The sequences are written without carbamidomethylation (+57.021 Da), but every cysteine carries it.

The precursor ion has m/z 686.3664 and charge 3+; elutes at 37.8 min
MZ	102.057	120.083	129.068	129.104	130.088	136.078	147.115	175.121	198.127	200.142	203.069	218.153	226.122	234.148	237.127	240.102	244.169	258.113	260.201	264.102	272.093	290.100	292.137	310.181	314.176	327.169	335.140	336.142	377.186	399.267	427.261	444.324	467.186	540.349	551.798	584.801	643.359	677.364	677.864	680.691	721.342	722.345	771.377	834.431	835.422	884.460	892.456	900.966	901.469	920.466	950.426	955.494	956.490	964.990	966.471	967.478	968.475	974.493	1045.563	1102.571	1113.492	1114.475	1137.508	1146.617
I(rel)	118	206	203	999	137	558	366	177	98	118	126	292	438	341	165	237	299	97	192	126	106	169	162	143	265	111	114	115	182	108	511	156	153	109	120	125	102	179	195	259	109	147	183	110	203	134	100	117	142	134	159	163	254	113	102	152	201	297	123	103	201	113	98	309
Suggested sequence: KQQGEAEIAKGEQELAEAK (probable, 90%)
PTMs: none | Calculated mass: 2056.0437 Da | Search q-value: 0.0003 | Residues whose order the peaks leave open: Q3-E7, G11-E17
Ions assigned:
imm E: 102.06
b(2)-H2O++: 120.08
y(1)-H2O: 129.10
y(1)-NH3: 130.09
y(1): 147.12
y(2)-H2O: 200.14
y(2): 218.15
GEA-H2O internal: 240.10
GEA internal: 258.11
AEI internal: 314.18
b(7)-H2O++: 377.19
y(10)++: 551.80
p-NH3+++: 680.69
b(7): 771.38
b(8): 884.46
y(17)-NH3++: 892.46
y(17)++: 900.97
y(17)++ 13C: 901.47
b(17)++: 920.47
b(9): 955.49
y(9)-H2O: 956.49
y(18)++: 964.99
y(9): 974.49

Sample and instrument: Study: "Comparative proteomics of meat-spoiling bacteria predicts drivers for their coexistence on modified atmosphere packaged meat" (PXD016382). The sample: material: bacterial cells; medium: meat simulation medium; time: exponential growth phase. Cleaved with trypsin. Instrument: Q Exactive HF-X, HCD.